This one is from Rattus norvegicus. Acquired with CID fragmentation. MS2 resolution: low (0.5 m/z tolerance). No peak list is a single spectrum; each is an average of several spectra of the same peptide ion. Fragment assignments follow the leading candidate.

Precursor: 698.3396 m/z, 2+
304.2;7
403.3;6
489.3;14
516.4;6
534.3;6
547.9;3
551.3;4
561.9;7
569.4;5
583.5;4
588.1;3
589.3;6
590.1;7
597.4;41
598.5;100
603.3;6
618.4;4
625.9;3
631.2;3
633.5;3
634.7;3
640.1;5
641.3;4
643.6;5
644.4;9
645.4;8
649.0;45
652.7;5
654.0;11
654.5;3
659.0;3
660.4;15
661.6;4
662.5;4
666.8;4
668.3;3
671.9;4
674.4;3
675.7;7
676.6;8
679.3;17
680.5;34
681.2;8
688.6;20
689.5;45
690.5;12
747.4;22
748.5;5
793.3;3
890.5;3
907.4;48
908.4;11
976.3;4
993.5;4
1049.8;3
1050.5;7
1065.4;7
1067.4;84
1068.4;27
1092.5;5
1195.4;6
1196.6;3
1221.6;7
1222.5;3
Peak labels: 304.2: y2+ | 403.3: y3+ | 489.3: b4+ | 516.4: y4+ | 534.3: y9++ | 598.5: y10++ | 603.3: y5+ | 631.2: b5-H2O+ | 649.0: y11++ | 660.4: y6+ | 661.6: y6+ iso1 | 689.5: precursor-H2O++ | 747.4: y7+ | 748.5: y7+ iso1 | 793.3: b7+ | 890.5: y8-NH3+ | 907.4: y8+ | 908.4: y8+ iso1 | 993.5: b9+ | 1050.5: y9-NH3+ | 1067.4: y9+ | 1068.4: y9+ iso1 | 1092.5: b10+ | 1221.6: b11+ | 1222.5: b11+ iso1
ID: VTKC(cam)C(cam)SGSLVER (high)
Molecular formula: C55H98N18O20S2 | Theoretical neutral mass: 1394.6646 Da | Intensity explained: 62% | Bonds covered: 11 of 11